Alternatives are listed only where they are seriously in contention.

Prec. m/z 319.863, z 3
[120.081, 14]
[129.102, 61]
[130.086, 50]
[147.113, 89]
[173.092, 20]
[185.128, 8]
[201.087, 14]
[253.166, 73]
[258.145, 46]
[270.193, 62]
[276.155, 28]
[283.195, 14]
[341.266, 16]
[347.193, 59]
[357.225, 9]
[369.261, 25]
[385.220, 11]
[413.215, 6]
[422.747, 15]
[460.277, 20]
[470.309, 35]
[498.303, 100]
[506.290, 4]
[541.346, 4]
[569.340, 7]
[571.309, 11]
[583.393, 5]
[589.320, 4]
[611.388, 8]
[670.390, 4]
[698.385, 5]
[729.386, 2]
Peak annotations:
mz,ion
147.113,y1
276.155,y2
347.193,y3
460.277,y4
589.320,y5
422.747,y7 2+
270.193,b2
369.261,b3
498.303,b4
611.388,b5
129.102,y1-H2O
130.086,y1-NH3
258.145,y2-H2O
571.309,y5-H2O
253.166,b2-NH3
341.266,a3
470.309,a4
583.393,a5
173.092,int. AE-CO
185.128,int. LA
201.087,int. AE
385.220,int. RVE
Peptide call: LRVELAEK
Reliability: 0.99
PTMs: none
Elemental formula: C42H76N12O13
Calculated monoisotopic mass: 956.5655 Da
Share of listed intensity explained: 92%
Bonds covered: 7 of 7
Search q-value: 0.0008
Source protein: Myosin-10 (MYH10, P35580)
Protein positions: 1274-1281
Precursor neutral mass: 956.567 Da

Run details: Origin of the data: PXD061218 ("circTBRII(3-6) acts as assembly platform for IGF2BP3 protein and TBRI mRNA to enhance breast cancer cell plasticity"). The material is from Homo sapiens. Sample conditions: strain: MDA-MB-231; material: cell lysate; extract: RNA pull-down with biotinylated antisense probe, on-bead tryptic digest. Protein cleavage by trypsin. Recorded with HCD fragmentation (instrument: Orbitrap Exploris 480).